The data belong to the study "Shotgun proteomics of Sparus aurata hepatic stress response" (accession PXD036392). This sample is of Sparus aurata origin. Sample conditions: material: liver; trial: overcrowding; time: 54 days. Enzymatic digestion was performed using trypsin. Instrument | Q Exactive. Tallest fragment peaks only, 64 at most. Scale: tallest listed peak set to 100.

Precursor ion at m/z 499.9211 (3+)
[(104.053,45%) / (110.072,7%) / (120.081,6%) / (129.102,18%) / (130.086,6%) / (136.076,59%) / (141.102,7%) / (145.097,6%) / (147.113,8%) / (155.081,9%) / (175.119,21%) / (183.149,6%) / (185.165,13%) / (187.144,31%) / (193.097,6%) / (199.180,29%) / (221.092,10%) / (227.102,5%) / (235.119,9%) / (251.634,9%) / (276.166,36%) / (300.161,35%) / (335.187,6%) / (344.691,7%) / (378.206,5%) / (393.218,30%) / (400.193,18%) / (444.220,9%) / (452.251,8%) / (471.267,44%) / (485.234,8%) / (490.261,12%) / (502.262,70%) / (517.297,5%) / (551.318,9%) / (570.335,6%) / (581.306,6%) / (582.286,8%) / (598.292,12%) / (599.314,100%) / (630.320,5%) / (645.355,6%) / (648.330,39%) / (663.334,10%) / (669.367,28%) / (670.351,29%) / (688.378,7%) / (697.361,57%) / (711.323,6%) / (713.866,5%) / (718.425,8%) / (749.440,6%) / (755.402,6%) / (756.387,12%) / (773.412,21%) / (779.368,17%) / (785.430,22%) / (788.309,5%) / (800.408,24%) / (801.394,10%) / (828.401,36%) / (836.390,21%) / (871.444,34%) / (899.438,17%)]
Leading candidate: ATDRPGVMAPPETR
Certainty: 99%
PTMs: none
Calculated monoisotopic mass: 1496.7406 Da
Precursor mass error: +0.6 ppm
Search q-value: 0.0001
Species: Sparus aurata
Ion assignments:
175.119: y1 +R
276.166: y2 +T
502.262: y4 +PE
251.634: y4(2+)
599.314: y5 +P
300.161: y5(2+)
670.351: y6 +A
801.394: y7 +M
663.334: y12(2+)
444.220: b4
598.292: b6 +PG
697.361: b7 +V
828.401: b8 +M
899.438: b9 +A
485.234: y4-NH3
581.306: y5-H2O
582.286: y5-NH3
155.081: b2-H2O
145.097: a2
669.367: a7
800.408: a8
871.444: a9
227.102: int(PE)
104.053: imm(M)